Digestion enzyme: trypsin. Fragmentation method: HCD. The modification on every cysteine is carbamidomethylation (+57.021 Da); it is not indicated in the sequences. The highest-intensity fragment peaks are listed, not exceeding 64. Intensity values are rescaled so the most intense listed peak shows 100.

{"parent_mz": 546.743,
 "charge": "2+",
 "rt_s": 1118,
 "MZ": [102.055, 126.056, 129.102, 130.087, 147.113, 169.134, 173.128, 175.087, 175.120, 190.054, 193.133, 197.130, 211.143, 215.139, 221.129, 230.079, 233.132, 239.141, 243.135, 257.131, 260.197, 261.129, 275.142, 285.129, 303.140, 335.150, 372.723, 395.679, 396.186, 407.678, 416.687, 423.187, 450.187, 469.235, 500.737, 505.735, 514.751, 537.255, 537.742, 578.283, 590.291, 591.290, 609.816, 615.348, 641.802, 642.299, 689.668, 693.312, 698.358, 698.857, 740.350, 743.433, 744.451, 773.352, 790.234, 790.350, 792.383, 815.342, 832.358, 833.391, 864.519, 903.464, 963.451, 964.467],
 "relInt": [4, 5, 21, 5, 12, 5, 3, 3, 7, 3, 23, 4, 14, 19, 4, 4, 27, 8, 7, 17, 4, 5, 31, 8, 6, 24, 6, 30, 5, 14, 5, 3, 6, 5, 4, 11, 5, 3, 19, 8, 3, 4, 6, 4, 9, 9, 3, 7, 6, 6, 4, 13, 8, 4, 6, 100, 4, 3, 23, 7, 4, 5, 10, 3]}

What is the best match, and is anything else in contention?
(+42.01)-M(+15.99)LPDKDCR
Posterior probability: 98%

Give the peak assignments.
175.120: y1; 190.054: b1; 239.141: b2-CH4SO; 275.142: a2; 285.129: b2-H2O; 303.140: b2; 335.150: y2; 395.679: y6++; 514.751: prec-CH4SO++; 537.742: prec-H2O++; 578.283: y4; 790.350: y6